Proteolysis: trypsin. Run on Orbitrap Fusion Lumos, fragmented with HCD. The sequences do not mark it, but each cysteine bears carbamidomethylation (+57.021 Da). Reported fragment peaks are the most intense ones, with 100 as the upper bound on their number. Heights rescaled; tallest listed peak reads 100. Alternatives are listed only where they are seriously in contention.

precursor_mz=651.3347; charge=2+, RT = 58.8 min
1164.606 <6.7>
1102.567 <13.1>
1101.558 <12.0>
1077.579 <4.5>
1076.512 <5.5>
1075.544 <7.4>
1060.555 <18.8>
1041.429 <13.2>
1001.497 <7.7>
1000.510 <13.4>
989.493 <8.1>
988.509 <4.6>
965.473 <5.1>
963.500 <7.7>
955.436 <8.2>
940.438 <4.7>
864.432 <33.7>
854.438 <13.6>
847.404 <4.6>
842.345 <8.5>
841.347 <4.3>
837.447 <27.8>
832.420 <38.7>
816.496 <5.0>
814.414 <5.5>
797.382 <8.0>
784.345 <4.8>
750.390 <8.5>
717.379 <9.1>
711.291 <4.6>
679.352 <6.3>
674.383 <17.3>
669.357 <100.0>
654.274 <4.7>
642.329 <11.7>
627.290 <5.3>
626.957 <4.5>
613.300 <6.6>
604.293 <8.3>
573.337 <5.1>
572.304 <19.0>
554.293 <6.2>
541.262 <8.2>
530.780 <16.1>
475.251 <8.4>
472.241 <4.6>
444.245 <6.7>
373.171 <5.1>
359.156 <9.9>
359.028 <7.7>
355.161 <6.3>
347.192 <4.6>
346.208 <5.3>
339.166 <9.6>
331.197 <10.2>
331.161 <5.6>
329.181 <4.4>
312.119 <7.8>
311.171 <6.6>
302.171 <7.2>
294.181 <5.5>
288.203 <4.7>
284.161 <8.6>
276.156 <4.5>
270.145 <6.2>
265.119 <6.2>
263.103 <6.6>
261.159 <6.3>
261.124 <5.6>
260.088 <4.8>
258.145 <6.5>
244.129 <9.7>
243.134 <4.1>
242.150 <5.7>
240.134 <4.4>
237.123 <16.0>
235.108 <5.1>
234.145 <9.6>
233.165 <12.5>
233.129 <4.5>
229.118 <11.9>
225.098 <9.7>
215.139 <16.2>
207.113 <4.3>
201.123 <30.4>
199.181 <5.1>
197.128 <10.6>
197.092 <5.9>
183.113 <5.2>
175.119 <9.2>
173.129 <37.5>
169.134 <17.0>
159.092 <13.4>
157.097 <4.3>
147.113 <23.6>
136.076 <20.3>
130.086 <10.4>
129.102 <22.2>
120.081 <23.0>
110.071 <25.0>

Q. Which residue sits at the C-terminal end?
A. Lysine (K).

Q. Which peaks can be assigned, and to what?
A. 173.129 a2, 201.123 b2, 837.447 y7, 147.113 y1, 129.102 y1-H2O, 136.076 imm(Y), 674.383 y6, 1000.510 y8, 1102.567 y9 isotope, 1101.558 y9, 130.086 y1-NH3, 284.161 b3-H2O, 302.171 b3, 346.208 y3, 183.113 b2-H2O, 573.337 y5, 329.181 y3-NH3

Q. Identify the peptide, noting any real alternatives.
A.
- SLTYYTNLQAK (0.90)

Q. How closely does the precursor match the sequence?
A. The m/z calculates to 651.3404, so the error is -8.8 ppm.

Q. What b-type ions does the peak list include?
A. b2 and b3.

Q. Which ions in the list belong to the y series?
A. y1, y3, y5, y6, y7, y8 and y9.